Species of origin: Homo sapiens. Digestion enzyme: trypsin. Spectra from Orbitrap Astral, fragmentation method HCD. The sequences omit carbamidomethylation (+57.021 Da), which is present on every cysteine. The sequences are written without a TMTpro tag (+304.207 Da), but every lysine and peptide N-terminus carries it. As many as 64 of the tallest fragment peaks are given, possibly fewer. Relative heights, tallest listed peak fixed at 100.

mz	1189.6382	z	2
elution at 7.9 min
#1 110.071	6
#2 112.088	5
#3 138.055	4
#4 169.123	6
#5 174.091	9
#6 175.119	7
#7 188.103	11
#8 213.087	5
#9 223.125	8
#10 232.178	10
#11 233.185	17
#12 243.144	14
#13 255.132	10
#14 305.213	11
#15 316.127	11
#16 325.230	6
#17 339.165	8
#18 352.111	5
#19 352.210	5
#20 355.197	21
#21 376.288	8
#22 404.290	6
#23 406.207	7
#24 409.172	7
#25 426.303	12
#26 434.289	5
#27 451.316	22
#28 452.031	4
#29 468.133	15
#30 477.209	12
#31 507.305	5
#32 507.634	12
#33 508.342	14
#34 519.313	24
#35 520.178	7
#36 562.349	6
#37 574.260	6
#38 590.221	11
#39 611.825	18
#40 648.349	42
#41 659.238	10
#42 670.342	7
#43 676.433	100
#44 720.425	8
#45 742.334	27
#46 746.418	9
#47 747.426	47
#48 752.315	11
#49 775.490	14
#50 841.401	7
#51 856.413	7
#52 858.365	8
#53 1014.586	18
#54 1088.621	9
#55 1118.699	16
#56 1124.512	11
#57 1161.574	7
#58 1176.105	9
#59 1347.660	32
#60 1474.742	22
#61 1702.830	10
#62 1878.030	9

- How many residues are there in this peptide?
  Length: 18 residues.

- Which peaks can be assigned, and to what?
  - y1 +K, 451.316
- y2 +G, 508.342
- y4 +PA, 676.433
- y5 +V, 775.490
- b1 +V, 404.290
- b2 +D, 519.313
- b3 +E, 648.349
- b4 +V, 747.426
- b7 +PGL, 1014.586
- b14, 1702.830
- y1-NH3, 434.289
- y3-NH3, 562.349
- y11-NH3, 1347.660
- a1, 376.288
- int. PGLS, 355.197
- cleaved tag, 305.213

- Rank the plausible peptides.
  VDEVPGLSGQSDDVPAGK - confident

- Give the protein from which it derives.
  Breast carcinoma-amplified sequence 1 (BCAS1, O75363), residues 224 to 241.

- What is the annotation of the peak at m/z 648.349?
  The annotation at m/z 648.349 is b3, which stands for the first 3 residues (VDE), charge 1+.

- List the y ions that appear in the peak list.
  y1, y2, y4 and y5.